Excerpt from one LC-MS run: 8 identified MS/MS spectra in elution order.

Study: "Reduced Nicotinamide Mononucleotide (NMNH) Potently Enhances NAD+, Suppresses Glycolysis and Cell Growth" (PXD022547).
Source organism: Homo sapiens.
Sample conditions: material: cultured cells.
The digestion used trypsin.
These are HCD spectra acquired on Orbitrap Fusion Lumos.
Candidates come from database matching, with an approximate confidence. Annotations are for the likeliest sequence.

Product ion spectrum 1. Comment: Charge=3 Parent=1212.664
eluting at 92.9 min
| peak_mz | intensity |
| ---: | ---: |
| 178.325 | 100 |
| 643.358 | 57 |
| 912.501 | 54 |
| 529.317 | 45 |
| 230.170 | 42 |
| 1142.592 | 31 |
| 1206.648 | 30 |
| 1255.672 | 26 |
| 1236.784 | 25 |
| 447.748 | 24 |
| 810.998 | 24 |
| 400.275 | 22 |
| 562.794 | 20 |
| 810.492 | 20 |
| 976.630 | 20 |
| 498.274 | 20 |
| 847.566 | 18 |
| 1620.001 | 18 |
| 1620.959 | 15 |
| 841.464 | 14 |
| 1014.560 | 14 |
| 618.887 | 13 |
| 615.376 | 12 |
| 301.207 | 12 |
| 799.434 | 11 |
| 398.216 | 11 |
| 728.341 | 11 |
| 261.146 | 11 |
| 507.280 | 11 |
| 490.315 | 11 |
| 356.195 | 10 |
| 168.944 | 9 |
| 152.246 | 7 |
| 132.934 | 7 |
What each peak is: 490.32 (y2) | 847.57 (y3) | 976.63 (y4) | 1236.78 (y6) | 618.89 (y6 2+) | 1620.00 (y10) | 810.49 (y10 2+) | 301.21 (b1) | 400.28 (b2) | 529.32 (b3) | 643.36 (b4) | 841.46 (b6) | 912.50 (b7) | 1142.59 (b9) | 1255.67 (b10) | 230.17 (cleaved tag) | 811.00 (y10 2+ 13C)
Candidate sequences:
1. [TMT6plex]-AVENPTATEIQDVC[Carbamidomethyl]SAVGLNVFLEK[TMT6plex]NK[TMT6plex] selected as M+2, 0.98
Theoretical neutral mass: 3632.9692 Da | Source protein: Signal recognition particle 19 kDa protein (SRP19, P09132) | Observed mass: 3634.970 Da (M+2 peak)

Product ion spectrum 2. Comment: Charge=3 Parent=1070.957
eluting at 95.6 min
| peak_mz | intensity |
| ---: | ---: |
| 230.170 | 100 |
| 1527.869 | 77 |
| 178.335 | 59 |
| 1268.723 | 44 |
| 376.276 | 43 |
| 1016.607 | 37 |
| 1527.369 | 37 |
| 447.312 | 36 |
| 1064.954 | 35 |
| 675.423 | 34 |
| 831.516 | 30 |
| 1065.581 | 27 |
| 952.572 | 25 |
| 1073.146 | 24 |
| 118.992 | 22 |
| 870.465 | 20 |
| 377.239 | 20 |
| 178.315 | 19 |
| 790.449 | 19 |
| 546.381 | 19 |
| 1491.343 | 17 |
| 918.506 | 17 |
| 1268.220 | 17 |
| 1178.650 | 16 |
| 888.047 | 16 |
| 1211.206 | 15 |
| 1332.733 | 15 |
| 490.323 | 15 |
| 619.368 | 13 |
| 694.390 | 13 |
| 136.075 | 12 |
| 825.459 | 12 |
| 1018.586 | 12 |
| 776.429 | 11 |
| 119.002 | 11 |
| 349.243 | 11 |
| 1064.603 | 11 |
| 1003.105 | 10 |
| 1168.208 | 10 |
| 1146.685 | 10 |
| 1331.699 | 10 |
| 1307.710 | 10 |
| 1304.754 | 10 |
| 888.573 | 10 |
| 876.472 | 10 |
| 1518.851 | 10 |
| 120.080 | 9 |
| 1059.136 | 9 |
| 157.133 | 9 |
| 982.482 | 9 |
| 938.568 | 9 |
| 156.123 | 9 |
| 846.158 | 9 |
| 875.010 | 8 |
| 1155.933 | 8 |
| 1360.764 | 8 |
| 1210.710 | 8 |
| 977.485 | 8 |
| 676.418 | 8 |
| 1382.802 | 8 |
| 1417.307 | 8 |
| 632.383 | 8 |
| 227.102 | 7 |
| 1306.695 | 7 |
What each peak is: 376.28 (y1) | 447.31 (y2) | 546.38 (y3) | 675.42 (y4) | 790.45 (y5) | 918.51 (y6) | 1065.58 (y7) | 1178.65 (y8) | 1306.70 (y9) | 1360.76 (y17 2+) | 1417.31 (y18 2+) | 377.24 (b1) | 490.32 (b2) | 619.37 (b3) | 876.47 (b5) | 1304.75 (b7) | 831.52 (b8 2+) | 888.05 (b9 2+) | 952.57 (b10 2+) | 1016.61 (b11 2+) | 1073.15 (b12 2+) | 1146.69 (b13 2+) | 1210.71 (b14 2+) | 1268.22 (b15 2+) | 1332.73 (b16 2+) | 349.24 (a1) | 1064.60 (precursor-H2O 3+) | 1064.95 (precursor-NH3 3+) | 120.08 (imm(F)) | 230.17 (cleaved tag) | 1211.21 (b14 2+ 13C) | 1268.72 (b15 2+ 13C)
Candidate sequences:
1. [TMT6plex]-FIEQEK[TMT6plex]AK[TMT6plex]LEQLFQDEVAK[TMT6plex] selected as M+1, 0.99
Theoretical neutral mass: 3208.8519 Da | Source protein: Plectin (PLEC, Q15149) | Observed mass: 3209.849 Da (M+1 peak)

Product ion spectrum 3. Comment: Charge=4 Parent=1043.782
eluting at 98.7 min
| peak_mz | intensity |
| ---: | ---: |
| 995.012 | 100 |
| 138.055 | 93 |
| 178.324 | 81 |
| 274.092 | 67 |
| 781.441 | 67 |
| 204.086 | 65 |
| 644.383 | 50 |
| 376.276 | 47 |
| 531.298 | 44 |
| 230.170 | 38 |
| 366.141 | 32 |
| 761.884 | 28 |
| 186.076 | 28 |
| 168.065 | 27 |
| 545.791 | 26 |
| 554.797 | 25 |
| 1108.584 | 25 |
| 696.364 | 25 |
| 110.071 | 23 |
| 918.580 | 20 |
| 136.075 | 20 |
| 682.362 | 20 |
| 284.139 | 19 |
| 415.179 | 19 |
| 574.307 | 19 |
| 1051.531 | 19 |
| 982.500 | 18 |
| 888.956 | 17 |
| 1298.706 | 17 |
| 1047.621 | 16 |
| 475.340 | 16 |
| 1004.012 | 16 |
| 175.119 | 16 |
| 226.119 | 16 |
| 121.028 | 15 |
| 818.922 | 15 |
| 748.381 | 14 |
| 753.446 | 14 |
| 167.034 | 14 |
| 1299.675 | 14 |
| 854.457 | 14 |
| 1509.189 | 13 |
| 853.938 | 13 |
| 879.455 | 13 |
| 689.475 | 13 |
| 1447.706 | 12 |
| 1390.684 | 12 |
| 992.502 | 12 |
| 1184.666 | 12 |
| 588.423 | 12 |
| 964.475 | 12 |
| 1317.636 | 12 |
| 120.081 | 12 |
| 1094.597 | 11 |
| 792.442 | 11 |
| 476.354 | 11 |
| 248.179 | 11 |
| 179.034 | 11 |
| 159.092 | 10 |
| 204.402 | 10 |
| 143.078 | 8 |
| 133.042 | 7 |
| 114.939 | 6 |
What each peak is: 376.28 (y1) | 475.34 (y2) | 588.42 (y3) | 689.48 (y4) | 918.58 (y6) | 1047.62 (y7) | 1184.67 (y8) | 792.44 (y11 2+) | 1051.53 (y16 2+) | 1390.68 (y22 2+) | 531.30 (b3) | 644.38 (b4) | 781.44 (b5) | 1108.58 (b8) | 554.80 (b8 2+) | 696.36 (b10 2+) | 761.88 (b11 2+) | 853.94 (b13 2+) | 545.79 (b8-H2O 2+) | 753.45 (a5) | 415.18 (internal-PWM) | 110.07 (imm(H)) | 133.04 (imm(C(cam))) | 136.08 (imm(Y)) | 159.09 (imm(W)) | 230.17 (cleaved tag)
Candidate sequences:
1. [TMT6plex]-SVDLHPTEPWMLASLYN[Deamidated]GSVC[Carbamidomethyl]VWNHETQTLVK[TMT6plex] selected as M+1, 0.90
Theoretical neutral mass: 4170.0960 Da | Source protein: Coatomer subunit beta' (COPB2, P35606) | Observed mass: 4171.099 Da (M+1 peak)

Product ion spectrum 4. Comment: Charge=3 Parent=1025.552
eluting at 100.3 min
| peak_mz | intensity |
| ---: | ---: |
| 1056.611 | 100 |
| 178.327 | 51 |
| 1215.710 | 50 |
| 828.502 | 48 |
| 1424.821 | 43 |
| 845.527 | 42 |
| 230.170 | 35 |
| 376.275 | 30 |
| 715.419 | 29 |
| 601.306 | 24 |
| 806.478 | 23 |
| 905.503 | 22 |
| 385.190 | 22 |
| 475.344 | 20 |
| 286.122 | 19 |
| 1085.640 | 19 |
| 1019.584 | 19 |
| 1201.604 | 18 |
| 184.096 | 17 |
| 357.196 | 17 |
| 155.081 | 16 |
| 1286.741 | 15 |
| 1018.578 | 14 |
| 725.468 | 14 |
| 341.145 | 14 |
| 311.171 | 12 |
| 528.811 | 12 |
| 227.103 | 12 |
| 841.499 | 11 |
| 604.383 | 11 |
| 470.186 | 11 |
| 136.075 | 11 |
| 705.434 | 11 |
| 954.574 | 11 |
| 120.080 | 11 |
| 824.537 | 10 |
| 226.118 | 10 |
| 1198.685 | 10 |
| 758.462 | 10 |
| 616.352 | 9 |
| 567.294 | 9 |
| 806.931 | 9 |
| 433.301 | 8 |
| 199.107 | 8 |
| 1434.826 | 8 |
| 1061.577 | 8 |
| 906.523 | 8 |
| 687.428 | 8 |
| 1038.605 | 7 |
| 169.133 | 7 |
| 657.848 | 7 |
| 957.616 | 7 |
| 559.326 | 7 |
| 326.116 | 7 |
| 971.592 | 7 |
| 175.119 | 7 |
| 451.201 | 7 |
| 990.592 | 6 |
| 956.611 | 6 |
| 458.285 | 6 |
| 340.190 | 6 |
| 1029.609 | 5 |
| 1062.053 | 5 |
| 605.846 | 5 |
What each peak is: 175.12 (y1) | 725.47 (y7) | 824.54 (y8) | 971.59 (y9) | 1085.64 (y10) | 1424.82 (y13) | 758.46 (b5) | 905.50 (b6) | 1018.58 (b7) | 954.57 (y9-NH3) | 841.50 (b6-CH4SO) | 120.08 (imm(F)) | 136.08 (imm(Y)) | 230.17 (cleaved tag)
Candidate sequences:
1. VSDK[TMT6plex]VM[Oxidation]IPQDEYPEINFVGLLIGPR, 0.90
Theoretical neutral mass: 3073.6361 Da | Source protein: Splicing factor 1 (SF1, Q15637) | Observed mass: 3073.634 Da

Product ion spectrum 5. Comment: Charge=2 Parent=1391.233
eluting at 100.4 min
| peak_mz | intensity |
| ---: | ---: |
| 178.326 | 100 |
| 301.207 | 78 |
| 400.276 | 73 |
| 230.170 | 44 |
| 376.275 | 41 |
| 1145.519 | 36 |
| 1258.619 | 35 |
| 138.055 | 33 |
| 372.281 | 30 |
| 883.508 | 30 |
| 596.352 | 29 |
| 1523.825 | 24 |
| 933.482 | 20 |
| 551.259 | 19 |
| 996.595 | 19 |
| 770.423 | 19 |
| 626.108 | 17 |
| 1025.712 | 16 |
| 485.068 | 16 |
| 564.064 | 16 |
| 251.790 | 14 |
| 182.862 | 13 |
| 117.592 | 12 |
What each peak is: 376.28 (y1) | 883.51 (y6) | 996.60 (y7) | 301.21 (b1) | 400.28 (b2) | 770.42 (b6) | 1258.62 (b10) | 372.28 (a2) | 230.17 (cleaved tag)
Candidate sequences:
1. [TMT6plex]-AVPTGDMEDLPC[Carbamidomethyl]GLVLSSIGYK[TMT6plex] selected as M+1, 0.90
Theoretical neutral mass: 2779.4542 Da | Source protein: NADPH:adrenodoxin oxidoreductase, mitochondrial (FDXR, P22570) | Observed mass: 2780.451 Da (M+1 peak)

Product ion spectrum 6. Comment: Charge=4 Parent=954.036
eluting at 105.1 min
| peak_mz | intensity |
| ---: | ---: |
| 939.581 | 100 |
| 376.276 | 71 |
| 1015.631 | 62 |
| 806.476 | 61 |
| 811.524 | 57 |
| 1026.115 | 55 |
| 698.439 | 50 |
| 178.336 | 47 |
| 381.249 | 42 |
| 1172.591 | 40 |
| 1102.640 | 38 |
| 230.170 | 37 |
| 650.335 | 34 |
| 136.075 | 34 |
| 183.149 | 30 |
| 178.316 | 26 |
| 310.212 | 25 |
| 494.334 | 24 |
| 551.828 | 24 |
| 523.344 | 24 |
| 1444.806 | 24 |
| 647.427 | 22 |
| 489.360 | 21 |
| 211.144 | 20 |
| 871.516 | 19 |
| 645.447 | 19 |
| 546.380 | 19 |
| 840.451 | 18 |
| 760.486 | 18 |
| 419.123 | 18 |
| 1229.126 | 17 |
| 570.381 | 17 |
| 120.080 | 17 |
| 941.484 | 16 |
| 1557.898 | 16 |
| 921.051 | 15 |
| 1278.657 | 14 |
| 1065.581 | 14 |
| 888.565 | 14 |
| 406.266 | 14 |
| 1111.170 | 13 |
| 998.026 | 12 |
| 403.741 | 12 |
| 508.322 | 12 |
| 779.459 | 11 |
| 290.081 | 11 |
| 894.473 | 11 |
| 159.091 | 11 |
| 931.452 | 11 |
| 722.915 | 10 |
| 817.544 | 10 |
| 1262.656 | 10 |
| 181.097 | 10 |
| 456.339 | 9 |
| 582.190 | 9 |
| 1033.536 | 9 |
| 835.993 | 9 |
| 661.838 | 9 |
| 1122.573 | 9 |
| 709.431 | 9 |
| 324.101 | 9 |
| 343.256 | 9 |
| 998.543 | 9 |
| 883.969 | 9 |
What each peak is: 376.28 (y1) | 489.36 (y2) | 546.38 (y3) | 647.43 (y4) | 817.54 (y6) | 1015.63 (y8) | 508.32 (y8 2+) | 650.34 (b4) | 1122.57 (b8) | 840.45 (b11 2+) | 883.97 (b12 2+) | 941.48 (b13 2+) | 998.03 (b14 2+) | 1033.54 (b15 2+) | 1172.59 (b17 2+) | 1229.13 (b18 2+) | 1278.66 (b19 2+) | 120.08 (imm(F)) | 136.08 (imm(Y)) | 230.17 (cleaved tag)
Candidate sequences:
1. [TMT6plex]-AFSDPFVEAEK[TMT6plex]SN[Deamidated]LAYDIVQLPTGLTGIK[TMT6plex] selected as M+1, 0.90
Theoretical neutral mass: 3811.0904 Da | Source protein: Heat shock 70 kDa protein 4 (HSPA4, P34932) | Observed mass: 3812.115 Da (M+1 peak)

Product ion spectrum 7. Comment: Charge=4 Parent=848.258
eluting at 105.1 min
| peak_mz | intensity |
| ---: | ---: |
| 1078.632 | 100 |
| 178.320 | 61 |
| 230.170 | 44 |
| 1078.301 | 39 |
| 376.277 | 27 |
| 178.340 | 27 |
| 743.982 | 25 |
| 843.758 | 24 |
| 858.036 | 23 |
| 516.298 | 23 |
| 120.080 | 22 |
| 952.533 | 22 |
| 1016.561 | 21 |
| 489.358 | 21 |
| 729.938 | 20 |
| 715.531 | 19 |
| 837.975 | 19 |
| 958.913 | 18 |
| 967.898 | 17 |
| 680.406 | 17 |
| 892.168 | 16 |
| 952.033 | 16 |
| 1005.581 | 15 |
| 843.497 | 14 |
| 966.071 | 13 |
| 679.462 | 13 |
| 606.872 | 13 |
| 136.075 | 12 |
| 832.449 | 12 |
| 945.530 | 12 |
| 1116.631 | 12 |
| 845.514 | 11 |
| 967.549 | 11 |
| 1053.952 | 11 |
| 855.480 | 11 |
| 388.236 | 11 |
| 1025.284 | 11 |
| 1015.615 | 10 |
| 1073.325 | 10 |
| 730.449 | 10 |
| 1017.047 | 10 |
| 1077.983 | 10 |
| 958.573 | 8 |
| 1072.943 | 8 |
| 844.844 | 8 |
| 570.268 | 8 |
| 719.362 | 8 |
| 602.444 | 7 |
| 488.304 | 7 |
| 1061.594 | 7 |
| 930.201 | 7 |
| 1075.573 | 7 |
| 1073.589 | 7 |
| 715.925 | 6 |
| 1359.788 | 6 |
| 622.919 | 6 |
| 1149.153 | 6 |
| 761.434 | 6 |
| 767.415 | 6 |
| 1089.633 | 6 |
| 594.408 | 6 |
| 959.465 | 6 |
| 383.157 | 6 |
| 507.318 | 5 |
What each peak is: 376.28 (y1) | 489.36 (y2) | 602.44 (y3) | 715.53 (y4) | 594.41 (y6 2+) | 622.92 (y7 2+) | 679.46 (y8 2+) | 743.98 (y9 2+) | 858.04 (y11 2+) | 966.07 (y13 2+) | 1015.62 (y14 2+) | 845.51 (y16 3+) | 958.57 (y19 3+) | 388.24 (b2) | 516.30 (b3) | 855.48 (b6) | 606.87 (b7 2+) | 1359.79 (b8) | 680.41 (b8 2+) | 729.94 (b9 2+) | 837.98 (b11 2+) | 952.03 (b13 2+) | 1016.56 (b14 2+) | 892.17 (b18 3+) | 967.55 (b20 3+) | 488.30 (a3) | 843.50 (precursor-H2O 4+) | 843.76 (precursor-NH3 4+) | 120.08 (imm(F)) | 230.17 (cleaved tag) | 952.53 (b13 2+ 13C) | 958.91 (y19 3+ 13C)
Candidate sequences:
1. [TMT6plex]-SAQPIEK[TMT6plex]FVTDIDELGK[TMT6plex]DLLLK[TMT6plex] selected as M+1, 0.99
Theoretical neutral mass: 3388.0040 Da | Source protein: Cyclin-dependent kinase 6 (CDK6, Q00534) | Observed mass: 3389.003 Da (M+1 peak)

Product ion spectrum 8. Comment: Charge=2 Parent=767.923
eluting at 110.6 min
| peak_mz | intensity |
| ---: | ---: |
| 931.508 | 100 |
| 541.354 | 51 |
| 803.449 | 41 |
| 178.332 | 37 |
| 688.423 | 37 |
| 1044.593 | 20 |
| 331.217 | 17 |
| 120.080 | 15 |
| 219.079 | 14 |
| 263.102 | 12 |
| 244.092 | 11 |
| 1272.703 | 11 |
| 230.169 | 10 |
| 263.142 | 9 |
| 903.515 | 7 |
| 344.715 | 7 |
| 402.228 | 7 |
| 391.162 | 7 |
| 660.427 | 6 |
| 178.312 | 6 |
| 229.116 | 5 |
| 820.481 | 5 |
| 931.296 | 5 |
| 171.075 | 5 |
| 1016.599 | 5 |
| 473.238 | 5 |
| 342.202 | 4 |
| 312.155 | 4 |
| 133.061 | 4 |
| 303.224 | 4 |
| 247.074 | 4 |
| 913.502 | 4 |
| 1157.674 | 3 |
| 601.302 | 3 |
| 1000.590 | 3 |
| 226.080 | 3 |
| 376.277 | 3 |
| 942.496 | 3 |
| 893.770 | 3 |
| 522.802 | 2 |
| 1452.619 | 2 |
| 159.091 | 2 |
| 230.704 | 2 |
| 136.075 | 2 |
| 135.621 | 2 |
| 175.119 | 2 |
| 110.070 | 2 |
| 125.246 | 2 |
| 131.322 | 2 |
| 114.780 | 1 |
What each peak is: 263.14 (y2) | 331.22 (b1) | 541.35 (b3) | 688.42 (b4) | 803.45 (b5) | 931.51 (b6) | 1044.59 (b7) | 1157.67 (b8) | 1272.70 (b9) | 473.24 (y4-H2O) | 913.50 (b6-H2O) | 303.22 (a1) | 660.43 (a4) | 903.52 (a6) | 1016.60 (a7) | 219.08 (internal-DM-CO) | 229.12 (internal-ID) | 244.09 (internal-DQ) | 247.07 (internal-DM) | 263.10 (internal-FD) | 342.20 (internal-IID) | 391.16 (internal-FDQ) | 601.30 (internal-PLFDQ) | 120.08 (imm(F)) | 230.17 (cleaved tag)
Candidate sequences:
1. [TMT6plex]-TPLFDQIIDML, 0.99
Theoretical neutral mass: 1533.8316 Da | Source protein: Delta-1-pyrroline-5-carboxylate synthase (ALDH18A1, P54886) | Observed mass: 1533.831 Da | Peptide ends: one end was not made by the enzyme